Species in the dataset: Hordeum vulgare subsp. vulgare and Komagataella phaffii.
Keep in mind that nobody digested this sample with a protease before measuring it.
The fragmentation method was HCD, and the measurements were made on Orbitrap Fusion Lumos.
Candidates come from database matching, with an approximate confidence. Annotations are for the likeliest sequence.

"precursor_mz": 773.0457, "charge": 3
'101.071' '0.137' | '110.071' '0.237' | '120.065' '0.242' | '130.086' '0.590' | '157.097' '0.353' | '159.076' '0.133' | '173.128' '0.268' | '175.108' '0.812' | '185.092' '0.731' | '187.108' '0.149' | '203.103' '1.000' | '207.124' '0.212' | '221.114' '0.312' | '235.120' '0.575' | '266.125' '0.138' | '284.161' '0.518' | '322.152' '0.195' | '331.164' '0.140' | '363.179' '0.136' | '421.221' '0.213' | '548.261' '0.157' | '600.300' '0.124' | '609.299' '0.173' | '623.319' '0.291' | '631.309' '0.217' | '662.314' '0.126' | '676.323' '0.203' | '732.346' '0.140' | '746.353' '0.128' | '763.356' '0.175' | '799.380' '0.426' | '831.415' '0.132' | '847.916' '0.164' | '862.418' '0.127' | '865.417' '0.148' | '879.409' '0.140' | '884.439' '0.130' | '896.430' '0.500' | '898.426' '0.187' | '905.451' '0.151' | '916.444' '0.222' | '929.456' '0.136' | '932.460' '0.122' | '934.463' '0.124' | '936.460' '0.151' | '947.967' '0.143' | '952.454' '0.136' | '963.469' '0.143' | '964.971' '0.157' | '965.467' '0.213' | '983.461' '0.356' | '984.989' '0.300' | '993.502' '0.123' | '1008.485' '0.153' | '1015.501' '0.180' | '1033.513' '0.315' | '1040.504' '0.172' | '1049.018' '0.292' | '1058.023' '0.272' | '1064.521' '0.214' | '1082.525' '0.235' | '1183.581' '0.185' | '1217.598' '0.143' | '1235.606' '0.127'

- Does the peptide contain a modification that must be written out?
  No modification to report.

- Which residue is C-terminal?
  Threonine, written T.

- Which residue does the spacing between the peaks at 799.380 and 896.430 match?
  Delta = 97.050; match: proline (P) (residue mass 97.053).

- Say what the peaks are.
  120.065 y1 +T
221.114 y2 +T
662.314 y6
799.380 y7 +H
896.430 y8 +P
983.461 y9 +S
1082.525 y10 +V
1183.581 y11 +T
847.916 y16^2+
916.444 y17^2+ +H
964.971 y18^2+ +P
1008.485 y19^2+ +S
1058.023 y20^2+ +V
203.103 b2 +TT
623.319 b6
905.451 b9 +PGQ
1033.513 b10 +Q
1235.606 b12 +TT
984.989 b19^2+
1049.018 b20^2+ +Q
331.164 y3-18
879.409 y8-17
1064.521 y10-18
185.092 b2-18
284.161 b3-18
1015.501 b10-18
1217.598 b12-18
609.299 b12-18^2+
1040.504 b20-17^2+
175.108 a2
187.108 int VS
207.124 int PH-28
235.120 int PH
266.125 int HQ
322.152 int SPH
363.179 int PHQ
421.221 int VSPH
548.261 int PHQGQ
676.323 int PHQGQQ
101.071 imm(Q)
110.071 imm(H)
965.467 y18^2+ isotope

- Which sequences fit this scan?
  TTVSPHPGQQTTVSPHQGQQTT
Match confidence: confident
Next best: none close